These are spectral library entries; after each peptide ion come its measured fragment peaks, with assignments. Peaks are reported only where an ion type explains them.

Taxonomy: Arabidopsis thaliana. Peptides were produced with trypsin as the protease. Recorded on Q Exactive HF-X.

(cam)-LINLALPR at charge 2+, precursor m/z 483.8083
<peaks>
112.087 = 7 [imm(R-17)]
143.118 = 100 [a1]
158.092 = 12 [y1-17]
175.119 = 37 [y1]
255.145 = 32 [y2-17]
256.202 = 56 [a2]
272.171 = 14 [y2]
284.197 = 6 [b2]
299.172 = 6 [int(NLA)]
385.256 = 6 [y3]
456.292 = 14 [y4]
569.375 = 11 [y5]
683.420 = 67 [y6]
796.499 = 15 [y7]
</peaks>
Posterior probability: 0.85